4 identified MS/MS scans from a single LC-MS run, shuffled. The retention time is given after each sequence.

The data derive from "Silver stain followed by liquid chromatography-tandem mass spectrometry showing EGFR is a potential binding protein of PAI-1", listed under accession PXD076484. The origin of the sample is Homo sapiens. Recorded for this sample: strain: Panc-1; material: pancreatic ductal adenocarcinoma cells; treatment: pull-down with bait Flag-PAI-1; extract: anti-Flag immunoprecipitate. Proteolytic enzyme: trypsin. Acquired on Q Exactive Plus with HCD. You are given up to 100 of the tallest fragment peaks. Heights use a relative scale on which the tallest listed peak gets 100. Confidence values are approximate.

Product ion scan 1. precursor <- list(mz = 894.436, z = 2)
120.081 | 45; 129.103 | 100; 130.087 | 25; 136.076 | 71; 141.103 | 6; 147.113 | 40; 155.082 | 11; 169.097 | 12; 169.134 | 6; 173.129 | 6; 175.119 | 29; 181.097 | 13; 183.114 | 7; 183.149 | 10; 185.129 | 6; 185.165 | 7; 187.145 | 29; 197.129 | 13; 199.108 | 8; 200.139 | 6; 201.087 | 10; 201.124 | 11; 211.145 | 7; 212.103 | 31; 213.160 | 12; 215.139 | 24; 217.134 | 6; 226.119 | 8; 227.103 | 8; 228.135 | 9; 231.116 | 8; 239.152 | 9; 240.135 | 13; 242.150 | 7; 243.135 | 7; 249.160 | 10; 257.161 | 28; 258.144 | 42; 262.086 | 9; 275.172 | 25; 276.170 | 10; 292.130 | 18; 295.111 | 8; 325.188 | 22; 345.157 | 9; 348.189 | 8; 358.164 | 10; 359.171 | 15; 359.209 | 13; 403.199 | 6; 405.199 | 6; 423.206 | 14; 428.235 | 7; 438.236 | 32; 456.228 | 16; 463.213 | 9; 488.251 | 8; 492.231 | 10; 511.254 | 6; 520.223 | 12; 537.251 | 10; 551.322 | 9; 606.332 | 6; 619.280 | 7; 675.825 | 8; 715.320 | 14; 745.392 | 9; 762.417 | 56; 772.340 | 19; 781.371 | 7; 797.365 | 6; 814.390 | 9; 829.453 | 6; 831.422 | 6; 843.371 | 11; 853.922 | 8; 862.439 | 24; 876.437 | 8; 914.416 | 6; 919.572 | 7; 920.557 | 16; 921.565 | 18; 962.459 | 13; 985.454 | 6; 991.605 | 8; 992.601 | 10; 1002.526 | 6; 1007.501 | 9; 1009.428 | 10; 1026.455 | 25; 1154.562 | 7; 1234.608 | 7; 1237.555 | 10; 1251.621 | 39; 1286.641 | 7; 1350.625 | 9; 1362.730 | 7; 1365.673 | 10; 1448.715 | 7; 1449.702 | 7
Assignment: KFM[Oxidation]NPFNMPNLYQK (0.99)
Explained peaks: {"129.103": "y1-H2O", "136.076": "immonium Y", "762.417": "y6", "120.081": "immonium F", "258.144": "y2-NH3", "147.113": "y1", "1251.621": "y10", "438.236": "y3", "257.161": "y2-H2O", "130.087": "y1-NH3", "1026.455": "b8", "275.172": "y2", "862.439": "prec-CH4SO++", "325.188": "int(PNL)", "456.228": "int(MPNL)", "359.171": "int(NPF)", "423.206": "b3", "962.459": "b8-CH4SO", "359.209": "b3-CH4SO", "520.223": "b4-NH3", "276.170": "b2", "1237.555": "b10", "537.251": "b4", "1009.428": "b8-NH3", "1365.673": "y11", "1007.501": "y8", "551.322": "y4", "745.392": "y6-NH3", "1350.625": "b11", "876.437": "y7-NH3", "675.825": "b11++", "488.251": "int(PNLY)", "1449.702": "b12-CH4SO", "619.280": "b10++", "781.371": "b6", "1286.641": "b11-CH4SO", "1154.562": "y9", "405.199": "b3-H2O", "831.422": "b7-CH4SO"}
Elution time: 24.4 minutes

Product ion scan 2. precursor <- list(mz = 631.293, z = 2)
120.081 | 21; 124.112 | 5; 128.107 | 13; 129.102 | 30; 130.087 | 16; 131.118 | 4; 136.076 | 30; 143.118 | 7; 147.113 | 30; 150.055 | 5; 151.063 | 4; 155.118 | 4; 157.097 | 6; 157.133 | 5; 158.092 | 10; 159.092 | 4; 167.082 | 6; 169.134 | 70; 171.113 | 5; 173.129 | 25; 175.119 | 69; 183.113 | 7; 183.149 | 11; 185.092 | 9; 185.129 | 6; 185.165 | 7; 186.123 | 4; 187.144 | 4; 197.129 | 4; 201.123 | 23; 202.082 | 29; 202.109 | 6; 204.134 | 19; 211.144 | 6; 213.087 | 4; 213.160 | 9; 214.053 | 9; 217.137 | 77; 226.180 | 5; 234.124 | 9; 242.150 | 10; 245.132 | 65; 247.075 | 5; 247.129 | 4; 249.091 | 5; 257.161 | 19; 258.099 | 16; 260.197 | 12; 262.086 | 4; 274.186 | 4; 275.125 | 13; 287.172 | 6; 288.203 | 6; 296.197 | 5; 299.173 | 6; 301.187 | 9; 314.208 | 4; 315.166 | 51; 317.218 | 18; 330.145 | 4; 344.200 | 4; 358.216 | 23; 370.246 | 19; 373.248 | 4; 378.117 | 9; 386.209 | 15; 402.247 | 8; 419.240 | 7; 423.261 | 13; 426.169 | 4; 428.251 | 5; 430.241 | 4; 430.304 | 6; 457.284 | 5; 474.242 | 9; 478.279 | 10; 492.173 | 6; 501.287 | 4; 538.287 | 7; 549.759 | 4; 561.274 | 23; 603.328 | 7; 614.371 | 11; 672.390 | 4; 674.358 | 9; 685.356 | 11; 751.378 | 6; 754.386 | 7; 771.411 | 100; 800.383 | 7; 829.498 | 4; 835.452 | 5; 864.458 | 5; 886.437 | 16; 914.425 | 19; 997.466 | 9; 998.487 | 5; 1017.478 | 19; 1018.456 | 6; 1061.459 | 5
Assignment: VTM[Oxidation]NDFDYLK (0.99)
Explained peaks: {"147.113": "y1", "136.076": "immonium Y", "129.102": "y1-H2O", "173.129": "a2", "201.123": "b2", "120.081": "immonium F", "914.425": "y7", "130.087": "y1-NH3", "423.261": "y3", "260.197": "y2", "685.356": "y5", "997.466": "y8-CH4SO", "538.287": "y4", "800.383": "y6", "183.113": "b2-H2O", "1061.459": "y8", "330.145": "b3-H2O"}
Likely also present: LMMDPLSGQNR, 2+, precursor 631.31. Ions: y1 175.119, b2 245.132, y4 474.242, y5 561.274, y6 674.358, y7 771.411, y8 886.437, y9 1017.478
Elution time: 19.4 minutes

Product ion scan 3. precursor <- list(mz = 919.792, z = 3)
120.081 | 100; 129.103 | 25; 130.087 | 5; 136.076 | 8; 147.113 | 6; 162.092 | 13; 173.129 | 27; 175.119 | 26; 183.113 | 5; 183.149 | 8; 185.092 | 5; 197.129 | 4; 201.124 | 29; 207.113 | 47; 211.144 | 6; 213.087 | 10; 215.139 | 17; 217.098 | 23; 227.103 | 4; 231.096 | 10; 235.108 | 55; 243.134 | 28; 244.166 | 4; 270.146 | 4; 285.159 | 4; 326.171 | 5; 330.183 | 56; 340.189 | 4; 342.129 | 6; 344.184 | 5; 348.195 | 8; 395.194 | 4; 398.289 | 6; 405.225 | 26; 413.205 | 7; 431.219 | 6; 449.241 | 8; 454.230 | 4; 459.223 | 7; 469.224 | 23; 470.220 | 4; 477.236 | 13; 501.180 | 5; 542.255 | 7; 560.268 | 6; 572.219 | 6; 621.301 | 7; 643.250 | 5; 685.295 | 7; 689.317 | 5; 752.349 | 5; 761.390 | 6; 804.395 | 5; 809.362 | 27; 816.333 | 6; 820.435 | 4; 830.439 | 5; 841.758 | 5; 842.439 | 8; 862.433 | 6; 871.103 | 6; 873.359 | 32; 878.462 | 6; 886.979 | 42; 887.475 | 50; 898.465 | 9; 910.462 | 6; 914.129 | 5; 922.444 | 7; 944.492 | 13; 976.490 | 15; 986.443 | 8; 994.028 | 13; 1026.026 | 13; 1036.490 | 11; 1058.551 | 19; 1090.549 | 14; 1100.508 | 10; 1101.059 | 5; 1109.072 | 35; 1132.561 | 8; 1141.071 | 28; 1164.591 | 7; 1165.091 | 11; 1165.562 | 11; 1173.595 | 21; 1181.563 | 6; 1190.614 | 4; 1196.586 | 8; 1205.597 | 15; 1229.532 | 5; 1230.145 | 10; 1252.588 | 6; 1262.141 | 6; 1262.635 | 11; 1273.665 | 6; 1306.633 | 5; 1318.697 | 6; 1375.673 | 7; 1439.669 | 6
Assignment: FSLETEVDLRKPLENLGMTDM[Oxidation]FR (0.99)
Explained peaks: {"120.081": "immonium F", "330.183": "b3-H2O", "235.108": "b2", "207.113": "a2", "1109.072": "y19-CH4SO++", "873.359": "y7", "201.124": "int(SL)", "1141.071": "y19++", "243.134": "int(LE)", "809.362": "y7-CH4SO", "173.129": "int(SL-CO)", "405.225": "y3-CH4SO", "175.119": "y1", "469.224": "y3", "217.098": "b2-H2O", "1173.595": "b10-NH3", "1058.551": "y18-CH4SO++", "215.139": "int(LE-CO)", "1205.597": "y20++", "976.490": "y16++", "1090.549": "y18++", "994.028": "y17-CH4SO++", "944.492": "y16-CH4SO++", "1026.026": "y17++", "477.236": "b4", "1036.490": "y9-CH4SO", "1262.635": "y21++ isotope", "213.087": "int(ET-H2O)", "231.096": "int(ET)", "898.465": "prec-CH4SO+++", "183.149": "int(PL-CO)", "986.443": "y8", "1132.561": "y19-NH3++", "1196.586": "y20-H2O++", "348.195": "b3", "449.241": "a4", "685.295": "y5", "922.444": "y8-CH4SO", "1375.673": "y12-CH4SO", "621.301": "y5-CH4SO", "459.223": "b4-H2O", "1262.141": "y21++", "211.144": "int(PL)", "560.268": "b5-H2O", "910.462": "y15-NH3++", "1318.697": "b11", "816.333": "y6", "862.433": "y14++", "398.289": "int(LRK)", "1439.669": "y12", "326.171": "int(LET-H2O)", "830.439": "y14-CH4SO++", "344.184": "int(LET)", "841.758": "y21+++", "914.129": "prec-NH3+++", "183.113": "int(SL-H2O)", "689.317": "b6-H2O", "1229.532": "y10", "454.230": "int(PLEN)", "820.435": "b14-H2O++", "340.189": "int(PLE)", "1190.614": "b10"}
Elution time: 30.9 minutes

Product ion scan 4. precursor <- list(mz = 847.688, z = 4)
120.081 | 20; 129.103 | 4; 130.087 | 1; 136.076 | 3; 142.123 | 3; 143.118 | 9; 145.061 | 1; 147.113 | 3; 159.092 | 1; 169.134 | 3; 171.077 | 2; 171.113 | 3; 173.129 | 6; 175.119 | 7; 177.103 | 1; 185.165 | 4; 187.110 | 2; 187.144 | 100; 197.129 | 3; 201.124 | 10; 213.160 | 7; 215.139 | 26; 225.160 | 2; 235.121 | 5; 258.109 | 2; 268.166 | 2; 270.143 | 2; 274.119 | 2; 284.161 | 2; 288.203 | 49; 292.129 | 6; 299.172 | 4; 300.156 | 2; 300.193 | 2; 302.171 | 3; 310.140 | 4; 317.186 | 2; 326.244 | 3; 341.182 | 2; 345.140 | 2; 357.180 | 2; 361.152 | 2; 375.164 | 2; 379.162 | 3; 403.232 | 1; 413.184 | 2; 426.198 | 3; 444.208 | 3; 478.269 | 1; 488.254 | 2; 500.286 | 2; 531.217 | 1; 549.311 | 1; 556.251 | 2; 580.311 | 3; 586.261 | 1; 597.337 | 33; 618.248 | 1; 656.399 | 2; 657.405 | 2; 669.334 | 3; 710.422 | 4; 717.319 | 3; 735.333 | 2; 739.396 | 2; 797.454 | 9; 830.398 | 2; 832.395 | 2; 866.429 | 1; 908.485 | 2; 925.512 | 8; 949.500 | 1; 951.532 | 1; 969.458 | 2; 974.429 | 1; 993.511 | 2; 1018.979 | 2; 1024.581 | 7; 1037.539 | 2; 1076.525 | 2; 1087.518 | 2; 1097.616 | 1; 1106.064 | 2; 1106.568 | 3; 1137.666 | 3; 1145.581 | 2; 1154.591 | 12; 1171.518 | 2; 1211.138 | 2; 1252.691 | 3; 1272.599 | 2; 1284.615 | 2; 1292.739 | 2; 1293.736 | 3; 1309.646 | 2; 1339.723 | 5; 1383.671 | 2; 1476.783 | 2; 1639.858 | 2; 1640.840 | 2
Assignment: TLSGFSSTSVLPHTGYIYHSDIVQSLPPDLR (0.99)
Explained peaks: {"187.144": "a2", "288.203": "y2", "597.337": "y5", "215.139": "b2", "120.081": "immonium F", "1154.591": "y20++", "201.124": "int(LS)", "797.454": "y7", "925.512": "y8", "213.160": "int(VL)", "175.119": "y1", "1024.581": "y9", "173.129": "int(LS-CO)", "292.129": "int(SGF)", "1339.723": "y12", "235.121": "int(PH)", "185.165": "int(VL-CO)", "299.172": "y5++", "310.140": "int(PPD)", "710.422": "y6", "302.171": "b3", "136.076": "immonium Y", "1106.568": "y19++ isotope", "669.334": "int(PHTGYI)", "379.162": "int(SGFS)", "1137.666": "y10", "580.311": "y5-NH3", "1252.691": "y11", "197.129": "b2-H2O", "1211.138": "y21++", "300.193": "int(SVL)", "1476.783": "y13", "500.286": "y4", "341.182": "b4-H2O", "488.254": "b5-H2O", "1639.858": "y14", "1037.539": "y18++", "556.251": "int(PHTGY)", "1145.581": "y20-H2O++", "908.485": "y8-NH3", "1106.064": "y19++", "284.161": "b3-H2O", "274.119": "int(SGF-H2O)", "145.061": "int(SG)", "403.232": "y3", "949.500": "y16-H2O++"}
Elution time: 29.9 minutes